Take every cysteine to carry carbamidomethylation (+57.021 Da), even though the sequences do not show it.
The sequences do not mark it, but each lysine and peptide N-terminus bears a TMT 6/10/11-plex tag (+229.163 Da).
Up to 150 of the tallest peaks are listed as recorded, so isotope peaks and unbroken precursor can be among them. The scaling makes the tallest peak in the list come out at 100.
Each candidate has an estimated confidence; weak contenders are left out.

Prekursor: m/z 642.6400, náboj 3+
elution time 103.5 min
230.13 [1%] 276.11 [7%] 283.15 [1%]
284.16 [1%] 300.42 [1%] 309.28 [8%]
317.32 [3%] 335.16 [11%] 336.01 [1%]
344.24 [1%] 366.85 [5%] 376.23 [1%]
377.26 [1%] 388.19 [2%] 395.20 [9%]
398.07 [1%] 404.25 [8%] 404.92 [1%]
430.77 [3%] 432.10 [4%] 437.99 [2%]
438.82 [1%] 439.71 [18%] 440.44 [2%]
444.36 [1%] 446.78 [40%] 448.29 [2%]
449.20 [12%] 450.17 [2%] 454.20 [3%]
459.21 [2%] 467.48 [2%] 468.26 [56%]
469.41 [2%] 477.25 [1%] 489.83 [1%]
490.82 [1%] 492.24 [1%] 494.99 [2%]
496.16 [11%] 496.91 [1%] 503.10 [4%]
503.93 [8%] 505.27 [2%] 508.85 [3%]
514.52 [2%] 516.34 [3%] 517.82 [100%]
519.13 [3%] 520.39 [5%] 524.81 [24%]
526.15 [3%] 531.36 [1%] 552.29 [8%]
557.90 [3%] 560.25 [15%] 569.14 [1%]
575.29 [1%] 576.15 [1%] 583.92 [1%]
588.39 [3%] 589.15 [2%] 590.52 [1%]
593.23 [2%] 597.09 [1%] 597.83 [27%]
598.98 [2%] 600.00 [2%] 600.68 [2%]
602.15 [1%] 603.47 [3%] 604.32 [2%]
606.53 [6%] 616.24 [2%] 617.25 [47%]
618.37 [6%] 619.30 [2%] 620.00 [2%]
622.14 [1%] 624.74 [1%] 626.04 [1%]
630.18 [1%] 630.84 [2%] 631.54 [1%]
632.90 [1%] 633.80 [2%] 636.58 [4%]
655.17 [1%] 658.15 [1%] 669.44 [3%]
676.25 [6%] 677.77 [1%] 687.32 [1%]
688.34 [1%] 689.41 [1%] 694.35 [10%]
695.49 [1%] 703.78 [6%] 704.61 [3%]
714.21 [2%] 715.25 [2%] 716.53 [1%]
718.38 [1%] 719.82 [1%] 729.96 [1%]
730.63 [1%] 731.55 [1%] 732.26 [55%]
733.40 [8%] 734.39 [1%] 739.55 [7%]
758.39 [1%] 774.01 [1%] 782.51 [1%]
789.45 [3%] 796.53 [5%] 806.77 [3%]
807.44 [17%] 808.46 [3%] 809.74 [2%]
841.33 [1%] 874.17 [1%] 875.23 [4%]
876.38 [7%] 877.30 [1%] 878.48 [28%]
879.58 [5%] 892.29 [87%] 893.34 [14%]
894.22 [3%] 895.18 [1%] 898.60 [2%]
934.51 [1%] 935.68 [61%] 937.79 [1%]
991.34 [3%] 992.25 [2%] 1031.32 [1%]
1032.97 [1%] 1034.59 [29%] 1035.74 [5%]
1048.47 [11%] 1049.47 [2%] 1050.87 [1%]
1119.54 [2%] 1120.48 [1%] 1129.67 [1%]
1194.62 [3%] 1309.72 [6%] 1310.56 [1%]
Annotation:
* 335.16 = y2 +CR
* 449.20 = y3 +N
* 617.25 = y5 +PA
* 309.28 = y5²⁺
* 732.26 = y6 +D
* 892.29 = y7 +C
* 446.78 = y7²⁺
* 991.34 = y8 +V
* 496.16 = y8²⁺
* 1048.47 = y9 +G
* 524.81 = y9²⁺
* 560.25 = y10²⁺ +A
* 694.35 = b4
* 807.44 = b5 +L
* 404.25 = b5²⁺
* 878.48 = b6 +A
* 439.71 = b6²⁺
* 935.68 = b7 +G
* 468.26 = b7²⁺
* 1034.59 = b8 +V
* 517.82 = b8²⁺
* 1194.62 = b9 +C
* 597.83 = b9²⁺
* 1309.72 = b10 +D
* 739.55 = b12²⁺ +PA
* 796.53 = b13²⁺ +N
* 876.38 = b14²⁺ +C
* 789.45 = b5-H2O
* 459.21 = b7-H2O²⁺
* 450.17 = y3 iso1
* 618.37 = y5 iso1
* 695.49 = b4 iso1
* 733.40 = y6 iso1
* 808.46 = b5 iso1
* 879.58 = b6 iso1
* 893.34 = y7 iso1
* 992.25 = y8 iso1
* 1035.74 = b8 iso1
* 1049.47 = y9 iso1
* 1310.56 = b10 iso1
Candidate sequences:
  FDTTLAGVCDPANCR (confidence 99%)
Backbone bonds with an ion: 10 of 14; Protein's organism: Paratrimastix pyriformis; Order taken from the database: F1-T4, P11-A12

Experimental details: Biological source: Paratrimastix pyriformis. Sample conditions: material: cells; tmt channels: differential centrifugation subcellular fractions (LOPIT). Digestion protease: trypsin. Fragment spectra were generated by CID and measured on Orbitrap Fusion. Fragment masses are of low resolution, good to about 0.5 m/z.